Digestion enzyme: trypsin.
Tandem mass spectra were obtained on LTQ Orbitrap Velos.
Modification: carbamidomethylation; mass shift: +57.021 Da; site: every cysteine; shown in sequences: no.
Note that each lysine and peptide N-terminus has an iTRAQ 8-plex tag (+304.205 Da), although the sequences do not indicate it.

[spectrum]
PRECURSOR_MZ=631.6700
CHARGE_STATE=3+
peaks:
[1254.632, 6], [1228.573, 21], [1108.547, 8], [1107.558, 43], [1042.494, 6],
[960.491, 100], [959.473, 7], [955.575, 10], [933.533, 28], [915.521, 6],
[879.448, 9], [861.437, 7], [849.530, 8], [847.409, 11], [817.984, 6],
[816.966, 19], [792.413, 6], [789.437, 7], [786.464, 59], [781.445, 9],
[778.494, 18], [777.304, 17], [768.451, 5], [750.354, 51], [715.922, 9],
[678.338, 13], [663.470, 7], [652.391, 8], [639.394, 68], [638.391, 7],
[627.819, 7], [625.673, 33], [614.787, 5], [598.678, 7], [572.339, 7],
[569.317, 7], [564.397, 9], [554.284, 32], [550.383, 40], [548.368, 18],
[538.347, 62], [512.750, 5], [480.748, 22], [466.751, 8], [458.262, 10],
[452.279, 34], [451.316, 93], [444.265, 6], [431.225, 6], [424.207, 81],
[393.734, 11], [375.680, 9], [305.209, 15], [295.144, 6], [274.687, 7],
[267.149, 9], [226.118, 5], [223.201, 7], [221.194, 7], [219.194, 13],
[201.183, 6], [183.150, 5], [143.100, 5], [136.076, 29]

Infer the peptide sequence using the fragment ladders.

Precursor at m/z 631.6700 and 3+, hence neutral mass 1891.988 Da.

From a start of water plus a proton (19.018), the y ions read from the C-terminal end:
y1 451.316: +432.298 = K(+304.21)
y2 538.347: +87.031 = S
y3 639.394: +101.047 = T
y4 786.464: +147.070 = F
y5 933.533: +147.069 = F
Remaining mass between the last y ion and MH+: 959.46 = unidentified residues

b series | from N-terminus | start H+ (1.007):
b? 750.354: +749.347 = unidentified residues
b? 847.409: +97.055 = P
b? 960.491: +113.082 = L/I
b? 1107.558: +147.067 = F
b? 1254.632: +147.074 = F
The gap from the last b ion to the whole peptide (MH+, less water) is 620.35, which corresponds to unidentified residues

Reading, N- to C-terminus: [749.347 Da]PLFFTSK (unresolved stretches are given as masses). Each L may be isoleucine.

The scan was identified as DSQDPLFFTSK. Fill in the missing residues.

The gap of 749.347 is [+304.2054]-DSQD, calculated 749.350.
The whole peptide comes to 1892.014 Da, against 1891.988 measured.

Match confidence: 90%
Explained peaks:
  451.316 y1
  538.347 y2
  639.394 y3
  786.464 y4
  393.734 y4 2+
  933.533 y5
  572.339 y7 2+
  750.354 b4
  847.409 b5
  960.491 b6
  1107.558 b7
  1254.632 b8
  768.451 y4-H2O
  915.521 y5-H2O
  458.262 y5-H2O 2+
  625.673 p-H2O 3+
  267.149 int(FF-CO)
  295.144 int(FF)
  305.209 cleaved tag